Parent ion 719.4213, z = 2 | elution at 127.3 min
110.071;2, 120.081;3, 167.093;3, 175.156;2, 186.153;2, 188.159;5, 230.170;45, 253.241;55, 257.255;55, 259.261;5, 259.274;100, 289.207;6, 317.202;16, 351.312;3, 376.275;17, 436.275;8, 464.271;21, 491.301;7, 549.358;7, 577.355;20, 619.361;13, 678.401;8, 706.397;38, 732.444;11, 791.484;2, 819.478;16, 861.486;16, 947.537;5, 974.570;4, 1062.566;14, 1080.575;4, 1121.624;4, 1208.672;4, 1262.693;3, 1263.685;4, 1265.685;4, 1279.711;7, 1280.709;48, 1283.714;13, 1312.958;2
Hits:
1. (+229.16)-SFIELQDK(+229.16) [very strong]
Intensity explained: 46%
Backbone bonds with an ion: 7 of 7
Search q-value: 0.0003
From protein: Phenylalanyl-tRNA synthetase beta chain (MGAL_10B005185, A0A8B6HDM8)
Location: 127-134
Observed mass: 1436.828 Da
Ions assigned:
- 120.081: imm. F
- 230.170: whole tag
- 289.207: a_1
- 317.202: b_1
- 376.275: y_1
- 436.275: a_2
- 464.271: b_2
- 491.301: y_2
- 549.358: a_3
- 577.355: b_3
- 619.361: y_3
- 678.401: a_4
- 706.397: b_4
- 732.444: y_4
- 791.484: a_5
- 819.478: b_5
- 861.486: y_5
- 947.537: b_6
- 974.570: y_6
- 1062.566: b_7

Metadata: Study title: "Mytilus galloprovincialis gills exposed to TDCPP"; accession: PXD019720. The sample comes from Mytilus galloprovincialis. Recorded for this sample: run type: fraction series; material: gills; mixed conditions: control, solvent control (acetone) and TDCPP 10 µg/L at 7 and 28 days; extract: high pH reversed-phase peptide fraction; fraction: fraction 5. Digestion of the proteins employed trypsin. Source instrument: LTQ Orbitrap Elite.